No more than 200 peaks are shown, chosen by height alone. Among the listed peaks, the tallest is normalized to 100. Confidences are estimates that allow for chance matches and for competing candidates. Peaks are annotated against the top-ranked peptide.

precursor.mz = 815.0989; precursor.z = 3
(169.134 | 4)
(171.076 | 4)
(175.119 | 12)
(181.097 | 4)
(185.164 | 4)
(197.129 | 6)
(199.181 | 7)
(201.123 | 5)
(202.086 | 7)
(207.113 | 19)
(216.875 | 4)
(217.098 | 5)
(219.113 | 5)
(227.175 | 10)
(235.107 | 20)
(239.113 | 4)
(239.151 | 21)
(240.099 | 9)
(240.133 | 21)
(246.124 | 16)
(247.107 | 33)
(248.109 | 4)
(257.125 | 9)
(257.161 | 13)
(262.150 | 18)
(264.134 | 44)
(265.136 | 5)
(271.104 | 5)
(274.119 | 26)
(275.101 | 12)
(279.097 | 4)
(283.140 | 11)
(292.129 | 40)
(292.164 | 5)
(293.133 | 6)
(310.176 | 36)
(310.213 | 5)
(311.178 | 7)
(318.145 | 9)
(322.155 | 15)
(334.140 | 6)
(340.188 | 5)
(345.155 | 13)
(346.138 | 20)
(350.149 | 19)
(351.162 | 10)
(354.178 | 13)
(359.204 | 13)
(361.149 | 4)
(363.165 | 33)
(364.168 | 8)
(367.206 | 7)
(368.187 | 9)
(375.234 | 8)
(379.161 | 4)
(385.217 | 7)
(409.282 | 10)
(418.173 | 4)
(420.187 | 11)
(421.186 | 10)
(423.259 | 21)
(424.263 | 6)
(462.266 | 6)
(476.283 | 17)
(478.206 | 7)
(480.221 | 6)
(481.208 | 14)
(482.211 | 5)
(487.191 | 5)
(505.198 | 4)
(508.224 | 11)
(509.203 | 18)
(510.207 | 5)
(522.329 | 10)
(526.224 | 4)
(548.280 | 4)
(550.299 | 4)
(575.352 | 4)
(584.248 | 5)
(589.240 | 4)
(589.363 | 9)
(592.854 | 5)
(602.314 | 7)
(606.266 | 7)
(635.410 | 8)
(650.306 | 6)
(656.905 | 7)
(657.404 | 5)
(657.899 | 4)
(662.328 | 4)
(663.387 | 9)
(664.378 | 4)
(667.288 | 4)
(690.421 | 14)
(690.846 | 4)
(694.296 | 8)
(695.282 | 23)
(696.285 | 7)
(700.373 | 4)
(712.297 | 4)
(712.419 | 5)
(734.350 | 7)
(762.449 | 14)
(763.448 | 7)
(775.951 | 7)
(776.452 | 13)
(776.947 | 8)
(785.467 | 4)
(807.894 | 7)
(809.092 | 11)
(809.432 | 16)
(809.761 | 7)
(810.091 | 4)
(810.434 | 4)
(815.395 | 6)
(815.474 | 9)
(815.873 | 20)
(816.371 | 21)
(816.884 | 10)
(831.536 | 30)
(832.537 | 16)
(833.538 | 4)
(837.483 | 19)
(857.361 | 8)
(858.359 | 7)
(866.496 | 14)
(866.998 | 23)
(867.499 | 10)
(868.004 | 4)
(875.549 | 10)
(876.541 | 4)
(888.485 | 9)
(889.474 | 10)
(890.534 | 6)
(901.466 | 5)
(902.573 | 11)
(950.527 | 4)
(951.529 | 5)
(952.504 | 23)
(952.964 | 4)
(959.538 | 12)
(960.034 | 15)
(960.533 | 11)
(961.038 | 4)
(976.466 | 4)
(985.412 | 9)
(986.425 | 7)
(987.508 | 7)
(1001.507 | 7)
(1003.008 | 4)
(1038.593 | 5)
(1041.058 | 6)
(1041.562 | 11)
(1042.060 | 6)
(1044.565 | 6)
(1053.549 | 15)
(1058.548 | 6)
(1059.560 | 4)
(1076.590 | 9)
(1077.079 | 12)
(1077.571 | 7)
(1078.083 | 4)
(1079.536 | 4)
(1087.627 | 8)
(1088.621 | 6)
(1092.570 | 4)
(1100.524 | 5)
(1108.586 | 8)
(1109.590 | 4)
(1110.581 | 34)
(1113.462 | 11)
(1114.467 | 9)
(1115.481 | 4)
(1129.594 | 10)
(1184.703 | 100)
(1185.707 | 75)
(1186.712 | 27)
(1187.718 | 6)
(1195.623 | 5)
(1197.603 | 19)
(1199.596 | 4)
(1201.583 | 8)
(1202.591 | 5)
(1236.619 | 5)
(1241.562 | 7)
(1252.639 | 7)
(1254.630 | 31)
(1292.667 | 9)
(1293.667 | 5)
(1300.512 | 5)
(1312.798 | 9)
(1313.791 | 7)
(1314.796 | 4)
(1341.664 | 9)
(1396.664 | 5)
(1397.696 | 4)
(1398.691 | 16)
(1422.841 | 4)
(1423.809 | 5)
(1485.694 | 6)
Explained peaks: 1184.70 y11, 1185.71 y11 13C, 264.13 a2, 292.13 b2, 310.18 y2, 363.17 b3, 831.54 y7, 1186.71 y11 13C2, 274.12 b2-H2O, 867.00 y15²⁺ 13C, 695.28 b5-NH3, 423.26 y3, 346.14 b3-NH3, 235.11 YA internal, 207.11 YA-CO internal, 350.15 YW internal, 509.20 b4-NH3, 809.43 prec-H2O³⁺ 13C, 832.54 y7 13C, 960.03 y16²⁺ 13C, 322.16 YW-CO internal, 866.50 y15²⁺, 345.16 b3-H2O, 354.18 PGQA internal, 776.45 y14-NH3²⁺, 257.16 QK internal, 959.54 y16²⁺, 275.10 b2-NH3, 283.14 PGQ internal, 420.19 YQQ internal, 960.53 y16²⁺ 13C2, 508.22 b4-H2O, 1041.56 y17²⁺ 13C, 902.57 y8, 809.09 prec-H2O³⁺, 522.33 y4, 421.19 AYW internal, 867.50 y15²⁺ 13C2, 409.28 PVLV internal, 1312.80 y12, 257.13 QQ internal, 1076.59 y18²⁺, 985.41 b7-H2O, 776.95 y14-NH3²⁺ 13C, 857.36 b6-H2O, 635.41 y5, 694.30 b5-H2O, 364.17 b3 13C, 696.29 b5-NH3 13C, 809.76 prec-H2O³⁺ 13C2, 858.36 b6-H2O 13C, 311.18 y2 13C, 1313.79 y12 13C, 606.27 WYQQ internal, 656.91 y12²⁺, 1241.56 b9-H2O, 385.22 QQK internal, 478.21 WYQ internal, 1042.06 y17²⁺ 13C2, 1058.55 b18-H2O²⁺, 197.13 PV internal, 293.13 b2 13C, 1041.06 y17²⁺, 1187.72 y11 13C3, 424.26 y3 13C, 592.85 y11²⁺, 712.42 y13-NH3²⁺, 657.40 y12²⁺ 13C, 292.16 y2-H2O, 265.14 a2 13C, 310.21 PVL internal, 584.25 YAYW internal, 510.21 b4-NH3 13C, 169.13 PV-CO internal, 833.54 y7 13C2, 526.22 b4, 961.04 y16²⁺ 13C3, 952.96 b16-NH3²⁺, 550.30 PGQAPV internal, 868.00 y15²⁺ 13C3, 548.28 YQQK internal, 810.09 prec-H2O³⁺ 13C3, 1314.80 y12 13C2
Best match: QYAYWYQQKPGQAPVLVIYK
Estimated confidence: 99%
Elemental formula: C119H171N27O29 | Error: +0.5 ppm | Intensity explained: 53% | Backbone bonds with an ion: 12 of 19 | Taxon: Homo sapiens

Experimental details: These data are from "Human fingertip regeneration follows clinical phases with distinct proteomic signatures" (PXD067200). The origin of the sample is Homo sapiens. The sample: material: wound fluid; clinical group: fingertip amputation wound; treatment: silicone finger cap. The peptides result from digestion with trypsin. Run on Q Exactive HF.